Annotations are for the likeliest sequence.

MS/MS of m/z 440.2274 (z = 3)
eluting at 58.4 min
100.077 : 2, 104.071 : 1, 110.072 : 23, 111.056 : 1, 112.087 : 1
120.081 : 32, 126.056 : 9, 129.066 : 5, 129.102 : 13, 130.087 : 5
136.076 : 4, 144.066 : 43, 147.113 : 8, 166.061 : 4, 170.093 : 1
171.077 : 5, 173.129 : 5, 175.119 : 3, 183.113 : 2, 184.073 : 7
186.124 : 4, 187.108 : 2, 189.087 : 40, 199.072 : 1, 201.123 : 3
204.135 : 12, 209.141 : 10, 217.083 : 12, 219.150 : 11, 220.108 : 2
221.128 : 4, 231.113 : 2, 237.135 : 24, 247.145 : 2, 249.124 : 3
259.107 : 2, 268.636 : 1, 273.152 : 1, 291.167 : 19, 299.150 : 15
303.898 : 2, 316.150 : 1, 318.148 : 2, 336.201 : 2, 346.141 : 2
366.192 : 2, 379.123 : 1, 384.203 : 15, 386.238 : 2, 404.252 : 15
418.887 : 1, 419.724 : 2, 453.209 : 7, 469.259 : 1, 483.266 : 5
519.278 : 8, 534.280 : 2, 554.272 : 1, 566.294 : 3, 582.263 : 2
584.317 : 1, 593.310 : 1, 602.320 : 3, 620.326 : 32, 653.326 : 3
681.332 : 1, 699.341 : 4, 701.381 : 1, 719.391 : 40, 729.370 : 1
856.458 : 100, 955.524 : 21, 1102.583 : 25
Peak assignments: y1 +K = 147.113, y2 +G = 204.135, y3 +S = 291.167, y4 +L = 404.252, y5 +D = 519.278, y6 +T = 620.326, y7 +V = 719.391, y8 +H = 856.458, y9 +V = 955.524, y10 +F = 1102.583, y11++ +T = 602.320, b2 +DT = 217.083, b6 = 699.341, y1-H2O = 129.102, y1-NH3 = 130.087, y2-H2O = 186.124, y2-NH3 = 187.108, y3-H2O = 273.152, y4-H2O = 386.238, y7-H2O = 701.381, y8-H2O++ = 419.724, y9-H2O++ = 469.259, y11-H2O++ = 593.310, b2-H2O = 199.072, b3-H2O = 346.141, b5-H2O = 582.263, b6-H2O = 681.332, a2 = 189.087, int. VT-CO = 173.129, int. VT-H2O = 183.113, int. VT = 201.123, int. VH-CO = 209.141, int. FV-CO = 219.150, int. TF-CO = 221.128, int. TF-H2O = 231.113, int. VH = 237.135, int. FV = 247.145, int. TF = 249.124, int. VTD = 316.150, int. VHV = 336.201, int. FVH = 384.203, int. HVTD = 453.209, Imm-H = 110.072, Imm-F = 120.081
Candidates:
- DTFVHVTDLSGK	confident
PTMs: none
Elemental formula: C58H91N15O20
Theoretical neutral mass: 1317.6565 Da
Precursor error: +2.9 ppm
Share of listed intensity explained: 80%
Bonds covered: 11 of 11
Protein match: Small ribosomal subunit protein uS11 (RPS14, P62263)
Protein positions: 39-50
Taxon: Homo sapiens
Precursor neutral mass: 1317.660 Da
Residues the ladder does not order: none

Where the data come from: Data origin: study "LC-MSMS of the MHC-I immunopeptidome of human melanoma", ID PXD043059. Species sampled: Homo sapiens. Experimental condition: extract: MHC class I immunoprecipitated peptides. The peptides were not produced by a protease digestion step. Acquisition was done on orbitrap.